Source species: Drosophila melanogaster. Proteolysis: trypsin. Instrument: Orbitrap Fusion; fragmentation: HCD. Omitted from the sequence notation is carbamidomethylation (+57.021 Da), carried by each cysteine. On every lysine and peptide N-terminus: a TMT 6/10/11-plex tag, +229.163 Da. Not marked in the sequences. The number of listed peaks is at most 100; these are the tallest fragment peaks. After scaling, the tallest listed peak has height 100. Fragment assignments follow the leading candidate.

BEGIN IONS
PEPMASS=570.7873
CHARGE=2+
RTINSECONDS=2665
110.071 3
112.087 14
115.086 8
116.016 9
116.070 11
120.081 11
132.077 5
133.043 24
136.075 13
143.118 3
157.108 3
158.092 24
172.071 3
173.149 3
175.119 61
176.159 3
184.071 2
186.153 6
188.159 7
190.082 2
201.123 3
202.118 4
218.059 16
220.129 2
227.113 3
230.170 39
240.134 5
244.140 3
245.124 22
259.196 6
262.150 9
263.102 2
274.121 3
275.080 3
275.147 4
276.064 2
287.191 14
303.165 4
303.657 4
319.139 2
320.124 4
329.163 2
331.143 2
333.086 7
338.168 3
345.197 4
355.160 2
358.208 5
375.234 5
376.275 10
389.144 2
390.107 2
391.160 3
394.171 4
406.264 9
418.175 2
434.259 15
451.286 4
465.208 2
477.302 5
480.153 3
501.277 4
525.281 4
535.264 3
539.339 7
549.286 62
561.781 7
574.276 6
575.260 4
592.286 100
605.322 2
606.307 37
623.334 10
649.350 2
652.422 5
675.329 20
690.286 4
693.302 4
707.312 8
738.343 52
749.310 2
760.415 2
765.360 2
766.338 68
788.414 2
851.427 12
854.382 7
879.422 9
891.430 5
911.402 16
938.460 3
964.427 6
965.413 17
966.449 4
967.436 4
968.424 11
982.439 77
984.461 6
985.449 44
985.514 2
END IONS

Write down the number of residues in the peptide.
Its length is 8 residues.

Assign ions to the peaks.
y5 (592.286); b5 (766.338); b3 (549.286); y1 (175.119); a5 (738.343); tag ion (230.170); b4 (606.307); y1-NH3 (158.092); imm. C(cam) (133.043); y2-NH3 (245.124); GC internal (218.059); b2 (434.259); imm. R-NH3 (112.087); b1 (287.191); a6 (851.427); imm. F (120.081); y2 (262.150); b6 (879.422); a2 (406.264); y6 (707.312); precursor-H2O²⁺ (561.781); DGC internal (333.086); y7 (854.382); a1 (259.196); y5-H2O (574.276); y3 (375.234); y3-NH3 (358.208); y5-NH3 (575.260); y6-NH3 (690.286); FDG internal (320.124); b7 (966.449); y4 (535.264); y1-H2O (157.108); CI internal (274.121); IS internal (201.123); y2-H2O (244.140); FDGC internal (480.153); a7 (938.460); GCI internal (331.143); GCIS internal (418.175); FD internal (263.102)

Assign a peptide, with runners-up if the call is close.
GFDGCISR
P(correct): 99%